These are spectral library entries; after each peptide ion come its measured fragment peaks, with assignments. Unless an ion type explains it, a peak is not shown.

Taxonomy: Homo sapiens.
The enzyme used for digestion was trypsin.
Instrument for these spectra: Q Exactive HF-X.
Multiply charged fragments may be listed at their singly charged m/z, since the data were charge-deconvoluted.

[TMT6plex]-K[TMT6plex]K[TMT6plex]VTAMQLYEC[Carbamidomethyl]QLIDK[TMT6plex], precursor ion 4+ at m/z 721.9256
101.071 / 0.034 imm Q | 102.055 / 0.015 imm E | 133.043 / 0.054 imm C(cam) | 136.076 / 0.142 imm Y | 230.170 / 0.102 tag ion | 249.160 / 0.010 int(LY-28) |
272.070 / 0.033 int(EC[Carbamidomethyl]-18) | 277.155 / 0.010 int(LY) | 289.096 / 0.060 int(C[Carbamidomethyl]Q) | 290.080 / 0.012 int(EC[Carbamidomethyl]) | 293.113 / 0.022 int(YE) | 376.275 / 0.255 y1 |
491.302 / 0.272 y2 | 604.386 / 0.311 y3 | 717.471 / 0.123 y4 | 827.518 / 0.015 y5-18 | 828.503 / 0.027 y5-17 | 845.531 / 0.027 y5 |
1005.560 / 0.017 y6 | 1043.753 / 0.016 b3 | 1134.604 / 0.012 y7 | 1144.801 / 0.030 b4 | 1187.844 / 0.021 a5 | 1215.838 / 0.093 b5 |
1318.886 / 0.040 a6 | 1346.879 / 0.214 b6 | 1446.943 / 0.197 a7 | 1474.938 / 1.000 b7 | 1560.027 / 0.096 a8 | 1571.000 / 0.019 b8-17 |
1588.022 / 0.724 b8 | 1723.094 / 0.075 a9 | 1751.086 / 0.265 b9 | 1852.134 / 0.043 a10 | 1863.105 / 0.016 b10-17 | 1880.129 / 0.345 b10 |
2012.165 / 0.060 a11 | 2040.159 / 0.062 b11 | 2140.224 / 0.011 a12 | 2168.216 / 0.052 b12
Chance of being right: 0.99

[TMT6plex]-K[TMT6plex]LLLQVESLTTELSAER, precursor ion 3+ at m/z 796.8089
101.071 / 0.055 imm Q | 102.055 / 0.033 imm E | 112.087 / 0.021 imm R-17 | 158.092 / 0.034 y1-17 | 159.076 / 0.022 int(SA) | 173.128 / 0.036 int(SL-28) |
175.119 / 0.259 y1 | 183.113 / 0.027 int(SL-18) | 199.180 / 0.030 int(LL-28) | 200.139 / 0.025 int(QV-28) | 201.123 / 0.045 int(SL) | 213.087 / 0.029 int(TE-18) |
227.175 / 0.029 int(LL) | 228.134 / 0.024 int(QV) | 229.118 / 0.024 int(VE) | 230.170 / 0.302 tag ion | 231.098 / 0.022 int(TE) | 242.150 / 0.030 int(LQ) |
287.134 / 0.027 y2-17 | 358.171 / 0.021 y3-17 | 375.199 / 0.027 y3 | 462.230 / 0.060 y4 | 559.433 / 0.071 a1 | 575.315 / 0.136 y5 |
587.428 / 0.174 b1 | 672.517 / 0.193 a2 | 700.512 / 0.319 b2 | 704.356 / 0.053 y6 | 785.601 / 0.243 a3 | 805.405 / 0.116 y7 |
813.596 / 0.651 b3 | 888.444 / 0.025 y8-18 | 898.685 / 0.106 a4 | 906.453 / 0.178 y8 | 926.679 / 0.475 b4 | 1019.537 / 0.070 y9 |
1026.744 / 0.270 a5 | 1054.739 / 1.000 b5 | 1106.568 / 0.200 y10 | 1125.813 / 0.061 a6 | 1153.807 / 0.274 b6 | 1217.599 / 0.047 y11-18 |
1235.612 / 0.196 y11 | 1254.856 / 0.039 a7 | 1282.850 / 0.323 b7 | 1334.680 / 0.126 y12 | 1341.888 / 0.029 a8 | 1351.871 / 0.150 b8-18 |
1369.882 / 0.210 b8 | 1444.719 / 0.046 y13-18 | 1462.735 / 0.064 y13 | 1464.956 / 0.055 b9-18 | 1482.966 / 0.022 b9 | 1566.003 / 0.045 b10-18 |
1575.823 / 0.056 y14 | 1688.905 / 0.022 y15 | 1796.092 / 0.021 b12-18 | 2388.415 / 0.192 precursor
Chance of being right: 0.99